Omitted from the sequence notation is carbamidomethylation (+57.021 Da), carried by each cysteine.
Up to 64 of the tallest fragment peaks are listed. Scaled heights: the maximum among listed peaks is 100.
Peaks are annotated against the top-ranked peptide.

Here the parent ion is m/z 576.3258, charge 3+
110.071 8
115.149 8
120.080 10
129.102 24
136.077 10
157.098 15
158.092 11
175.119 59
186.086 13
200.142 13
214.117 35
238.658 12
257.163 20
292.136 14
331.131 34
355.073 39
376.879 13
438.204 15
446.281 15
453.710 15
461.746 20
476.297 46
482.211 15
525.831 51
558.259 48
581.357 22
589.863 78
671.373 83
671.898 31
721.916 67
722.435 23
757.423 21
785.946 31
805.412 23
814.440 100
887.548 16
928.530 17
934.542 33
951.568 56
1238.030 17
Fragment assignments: a2 129.102, Y immonium 136.077, b2 157.098, y1-NH3 158.092, y1 175.119, GGA internal 186.086, b3 214.117, y2-NH3 257.163, y8++ 476.297, y9++ 525.831, y10++ 589.863, y11++ 671.373, y12++ 721.916, y13++ 757.423, y14++ 785.946, y15++ 814.440, y8-NH3 934.542, y8 951.568
Suggested sequence: VGGATYQVPVEVRPVR
Confidence: 99%
PTMs: none
Calculated mass: 1725.9526 Da
Precursor mass error: +1.7 ppm
Explained intensity: 64%
Observed mass: 1725.956 Da

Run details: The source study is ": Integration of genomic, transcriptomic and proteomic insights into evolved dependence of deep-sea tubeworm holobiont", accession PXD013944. Conditions of this sample: organism: Paraescarpia echinospica with endosymbiont; material: trophosome; setting: deep-sea cold seep. The sample was digested using trypsin. The mass spectrometer was LTQ Orbitrap.